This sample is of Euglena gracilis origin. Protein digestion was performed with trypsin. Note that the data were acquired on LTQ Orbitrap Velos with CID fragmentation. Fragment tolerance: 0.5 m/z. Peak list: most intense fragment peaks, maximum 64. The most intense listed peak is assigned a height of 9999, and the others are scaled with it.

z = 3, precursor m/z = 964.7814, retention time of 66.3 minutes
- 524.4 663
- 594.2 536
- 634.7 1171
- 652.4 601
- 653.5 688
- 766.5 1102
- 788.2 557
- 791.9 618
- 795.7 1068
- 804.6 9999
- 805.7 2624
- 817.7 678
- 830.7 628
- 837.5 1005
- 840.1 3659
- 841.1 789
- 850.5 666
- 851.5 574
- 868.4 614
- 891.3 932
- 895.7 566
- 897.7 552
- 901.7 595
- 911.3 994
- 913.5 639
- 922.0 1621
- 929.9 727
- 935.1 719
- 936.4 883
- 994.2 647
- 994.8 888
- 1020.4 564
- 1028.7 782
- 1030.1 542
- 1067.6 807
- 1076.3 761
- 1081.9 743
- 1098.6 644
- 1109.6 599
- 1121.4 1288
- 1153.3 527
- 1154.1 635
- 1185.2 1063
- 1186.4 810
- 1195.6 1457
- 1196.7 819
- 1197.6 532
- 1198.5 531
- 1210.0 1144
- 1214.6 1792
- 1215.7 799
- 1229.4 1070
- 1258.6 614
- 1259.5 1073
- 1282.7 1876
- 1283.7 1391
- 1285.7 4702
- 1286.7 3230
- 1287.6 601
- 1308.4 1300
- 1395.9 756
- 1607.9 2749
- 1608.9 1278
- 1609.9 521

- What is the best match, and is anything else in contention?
  AGHVTSVGDEGGFAPDLSNDEALEFVMK
Probability correct: 99%

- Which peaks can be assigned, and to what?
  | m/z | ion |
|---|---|
| 524.4 | y4 |
| 653.5 | y5 |
| 766.5 | y6 |
| 837.5 | y7 |
| 1195.6 | y10 |
| 1282.7 | y11 |
| 1607.9 | y14 |
| 804.6 | y14(2+) |
| 840.1 | y15(2+) |
| 913.5 | y16(2+) |
| 1121.4 | y21(2+) |
| 652.4 | b7 |
| 1067.6 | b12 |
| 1214.6 | b13 |
| 1285.7 | b14 |
| 1028.7 | b21(2+) |
| 1185.2 | b24(2+) |
| 1258.6 | b25(2+) |
| 1308.4 | b26(2+) |
| 936.4 | b10-17 |
| 1196.7 | y10+i |
| 1215.7 | b13+i |
| 1283.7 | y11+i |
| 1286.7 | b14+i |
| 1608.9 | y14+i |

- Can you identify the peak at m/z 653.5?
  The identity of the m/z 653.5 peak is y5: the last 5 residues (EFVMK), charge 1+.